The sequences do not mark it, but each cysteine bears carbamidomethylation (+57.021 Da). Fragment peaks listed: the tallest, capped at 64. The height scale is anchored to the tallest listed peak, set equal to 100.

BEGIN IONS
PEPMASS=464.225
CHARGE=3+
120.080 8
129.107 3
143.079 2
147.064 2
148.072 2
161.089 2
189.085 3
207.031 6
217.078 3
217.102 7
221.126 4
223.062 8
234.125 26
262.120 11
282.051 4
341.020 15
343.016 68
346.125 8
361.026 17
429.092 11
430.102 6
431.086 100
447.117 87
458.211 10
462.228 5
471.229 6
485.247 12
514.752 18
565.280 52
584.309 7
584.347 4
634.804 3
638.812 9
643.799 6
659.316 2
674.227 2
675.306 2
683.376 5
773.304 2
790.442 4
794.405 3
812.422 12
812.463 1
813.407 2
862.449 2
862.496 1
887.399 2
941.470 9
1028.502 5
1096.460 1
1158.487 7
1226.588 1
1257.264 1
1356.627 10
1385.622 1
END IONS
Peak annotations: 485.247 (y4) | 584.309 (y5) | 683.376 (y6) | 812.422 (y7) | 941.470 (y8) | 471.229 (y8^2+) | 1028.502 (y9) | 514.752 (y9^2+) | 565.280 (y10^2+) | 638.812 (y11^2+) | 262.120 (b2) | 794.405 (y7-H2O) | 462.228 (y8-H2O^2+) | 234.125 (a2) | 346.125 (int SEE) | 120.080 (Imm-F)
Ranking:
1. NFTSEEVVHSNK [0.99]
Modifications: none; Molecular formula: C59H91N17O22; Share of listed intensity explained: 32%; Bond coverage: 8 of 11; Source protein: L-lactate dehydrogenase (LDHAL6B, A0A0K0KW08); Position in protein: 60-71; Order not fixed by the main ion series: H9-K12

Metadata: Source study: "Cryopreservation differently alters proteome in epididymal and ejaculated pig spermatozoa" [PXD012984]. Sample species: Sus scrofa domesticus. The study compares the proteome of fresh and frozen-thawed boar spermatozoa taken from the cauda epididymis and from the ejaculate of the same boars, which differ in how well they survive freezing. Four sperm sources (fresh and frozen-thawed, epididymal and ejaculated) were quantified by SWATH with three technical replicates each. Proteins were proteolysed with trypsin. The experiment used TripleTOF 5600 as its mass spectrometer.